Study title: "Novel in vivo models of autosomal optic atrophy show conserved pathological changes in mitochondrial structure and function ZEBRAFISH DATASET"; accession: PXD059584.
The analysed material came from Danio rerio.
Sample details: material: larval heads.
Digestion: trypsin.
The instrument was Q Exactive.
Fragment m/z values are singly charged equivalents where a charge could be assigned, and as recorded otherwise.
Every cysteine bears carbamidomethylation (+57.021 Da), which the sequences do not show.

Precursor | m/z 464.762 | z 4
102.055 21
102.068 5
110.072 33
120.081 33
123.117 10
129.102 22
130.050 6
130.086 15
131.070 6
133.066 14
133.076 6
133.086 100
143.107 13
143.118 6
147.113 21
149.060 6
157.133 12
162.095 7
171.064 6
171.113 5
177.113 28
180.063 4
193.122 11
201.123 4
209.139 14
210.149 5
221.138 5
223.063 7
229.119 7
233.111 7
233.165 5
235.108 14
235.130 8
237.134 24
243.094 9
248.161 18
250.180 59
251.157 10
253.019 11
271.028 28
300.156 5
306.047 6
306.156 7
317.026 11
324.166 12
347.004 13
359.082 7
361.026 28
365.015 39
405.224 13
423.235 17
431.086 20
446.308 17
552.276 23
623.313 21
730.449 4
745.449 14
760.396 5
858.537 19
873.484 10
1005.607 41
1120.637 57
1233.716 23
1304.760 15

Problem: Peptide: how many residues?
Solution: 16 residues.

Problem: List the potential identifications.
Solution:
1. HVSVEALDFIDRLLTK, probability 0.99

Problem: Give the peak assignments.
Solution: 147.113 [y1]; 248.161 [y2]; 745.449 [y6]; 858.537 [y7]; 1005.607 [y8]; 1120.637 [y9]; 1233.716 [y10]; 1304.760 [y11]; 237.134 [b2]; 324.166 [b3]; 423.235 [b4]; 552.276 [b5]; 623.313 [b6]; 129.102 [y1-H2O]; 130.086 [y1-NH3]; 306.156 [b3-H2O]; 405.224 [b4-H2O]; 209.139 [a2]; 300.156 [int(VEA)]; 102.055 [E immonium]; 110.072 [H immonium]; 120.081 [F immonium]

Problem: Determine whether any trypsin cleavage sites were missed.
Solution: The sequence shows 1: after R12.